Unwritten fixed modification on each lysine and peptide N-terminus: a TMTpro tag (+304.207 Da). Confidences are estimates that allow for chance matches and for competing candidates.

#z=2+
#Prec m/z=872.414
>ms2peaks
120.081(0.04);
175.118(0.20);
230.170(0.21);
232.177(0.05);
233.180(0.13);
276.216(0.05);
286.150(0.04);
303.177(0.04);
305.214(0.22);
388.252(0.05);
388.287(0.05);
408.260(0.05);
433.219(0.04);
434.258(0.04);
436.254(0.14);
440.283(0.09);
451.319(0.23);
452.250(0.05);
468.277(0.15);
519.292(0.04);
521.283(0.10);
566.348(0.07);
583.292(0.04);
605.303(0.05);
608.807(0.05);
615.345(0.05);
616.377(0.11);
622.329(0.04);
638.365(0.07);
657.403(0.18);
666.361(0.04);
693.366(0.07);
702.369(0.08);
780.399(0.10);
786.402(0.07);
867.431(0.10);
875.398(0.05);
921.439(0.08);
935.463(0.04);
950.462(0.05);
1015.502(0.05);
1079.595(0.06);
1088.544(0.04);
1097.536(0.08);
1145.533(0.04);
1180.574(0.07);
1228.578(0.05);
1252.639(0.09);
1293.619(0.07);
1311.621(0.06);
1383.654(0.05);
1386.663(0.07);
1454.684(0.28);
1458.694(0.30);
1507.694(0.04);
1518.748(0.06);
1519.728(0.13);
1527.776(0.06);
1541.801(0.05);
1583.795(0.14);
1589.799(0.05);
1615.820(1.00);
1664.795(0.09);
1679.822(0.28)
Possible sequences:
- MM[Oxidation]FM[Oxidation]SSATAFQR, probability 55%
- M[Oxidation]MFM[Oxidation]SSATAFQR, probability 25%
- M[Oxidation]M[Oxidation]FMSSATAFQR, probability 20%
The doubt is over which residue is modified.
From protein: Microsomal glutathione S-transferase 1 (Mgst1, Q91VS7); Position in protein: 27-38
Annotation (best match): 120.081 Imm-F, 175.118 y(1), 286.150 y(2)-NH3, 303.177 y(2), 305.214 cleaved tag, 408.260 a(1), 433.219 y(3)-NH3, 436.254 b(1), 519.292 b(2)-CH4SO, 521.283 y(4), 583.292 b(2), 605.303 y(5)-NH3, 622.329 y(5), 666.361 b(3)-CH4SO, 693.366 y(6), 702.369 a(3), 780.399 y(7), 867.431 y(8), 950.462 y(9)-CH4SO, 1097.536 y(10)-CH4SO

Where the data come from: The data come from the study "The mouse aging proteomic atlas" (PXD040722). Species: Mus musculus. Recorded for this sample: strain: C57BL/6J; genotype: wild type; mixed in run: ages 6, 15, 24 and 30 months. Protease for the digest: trypsin. The instrument was Orbitrap Fusion Lumos.